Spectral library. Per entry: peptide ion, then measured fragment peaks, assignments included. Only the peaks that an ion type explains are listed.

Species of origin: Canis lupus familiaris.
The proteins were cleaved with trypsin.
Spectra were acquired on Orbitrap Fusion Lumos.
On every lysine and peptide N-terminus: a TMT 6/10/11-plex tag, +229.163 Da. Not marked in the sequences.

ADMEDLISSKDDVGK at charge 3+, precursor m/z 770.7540
230.17 | 100% [whole tag]
273.21 | 11% [a1]
301.21 | 12% [b1]
376.28 | 25% [y1]
416.23 | 43% [b2]
433.30 | 23% [y2]
532.37 | 36% [y3]
603.86 | 10% [y7^2]
676.32 | 12% [b4]
762.42 | 6% [y5]
764.75 | 8% [parent-H2O^3]
791.34 | 60% [b5]
904.43 | 26% [b6]
1017.51 | 11% [b7]
1293.75 | 11% [y8]
1406.83 | 8% [y9]
1519.91 | 20% [y10]
1634.93 | 6% [y11]
1778.89 | 24% [b12]
1895.01 | 13% [y13]
Estimated confidence: 0.99

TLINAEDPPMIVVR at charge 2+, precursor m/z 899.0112
175.12 | 5% [y1]
230.17 | 12% [whole tag]
303.22 | 3% [a1]
331.22 | 11% [b1]
416.31 | 4% [a2]
426.29 | 4% [b2-H2O]
439.24 | 8% [internal PPMI]
444.30 | 15% [b2]
538.31 | 6% [internal PPMIV]
557.38 | 8% [b3]
671.43 | 6% [b4]
742.47 | 3% [b5]
794.46 | 12% [y7-NH3]
811.49 | 100% [y7]
871.51 | 4% [b6]
986.54 | 23% [b7]
Estimated confidence: 0.99